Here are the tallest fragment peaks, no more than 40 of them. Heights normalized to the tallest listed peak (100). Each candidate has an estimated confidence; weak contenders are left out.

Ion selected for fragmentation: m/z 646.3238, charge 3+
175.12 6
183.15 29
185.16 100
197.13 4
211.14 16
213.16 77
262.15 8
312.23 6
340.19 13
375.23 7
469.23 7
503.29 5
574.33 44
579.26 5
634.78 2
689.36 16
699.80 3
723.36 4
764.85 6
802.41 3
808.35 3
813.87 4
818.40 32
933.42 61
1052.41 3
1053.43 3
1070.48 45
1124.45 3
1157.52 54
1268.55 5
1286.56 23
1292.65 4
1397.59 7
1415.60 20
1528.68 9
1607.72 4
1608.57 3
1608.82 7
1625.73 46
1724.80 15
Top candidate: VIVPLEESHDEDAQLSR 0.99
Modifications: none
Formula: C82H133N23O31
Mass error: -2.2 ppm
Matched intensity: 95%
Bonds covered: 15 of 16
Measured neutral mass: 1935.950 Da
Order not fixed by the main ion series: V1-I2
Peak labels: 175.12 [y_1] | 262.15 [y_2] | 375.23 [y_3] | 503.29 [y_4] | 574.33 [y_5] | 689.36 [y_6] | 818.40 [y_7] | 933.42 [y_8] | 1070.48 [y_9] | 1157.52 [y_10] | 579.26 [y_10(2+)] | 1286.56 [y_11] | 1415.60 [y_12] | 1528.68 [y_13] | 764.85 [y_13(2+)] | 1625.73 [y_14] | 1724.80 [y_15] | 213.16 [b_2] | 312.23 [b_3] | 1268.55 [y_11-18] | 634.78 [y_11-18(2+)] | 1397.59 [y_12-18] | 699.80 [y_12-17(2+)] | 1607.72 [y_14-18] | 185.16 [a_2] | 183.15 [int. PL-28] | 197.13 [int. VP] | 211.14 [int. PL] | 340.19 [int. PLE] | 469.23 [int. PLEE]

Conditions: The sample was prepared from Schistosoma mansoni. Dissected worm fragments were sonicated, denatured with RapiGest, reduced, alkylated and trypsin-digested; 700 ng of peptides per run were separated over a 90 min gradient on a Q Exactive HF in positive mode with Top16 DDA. Sample details: material: esophageal fragment of adult worm; time: adult, 45 days after mouse infection. For digestion, trypsin was used. Acquired on Q Exactive HF.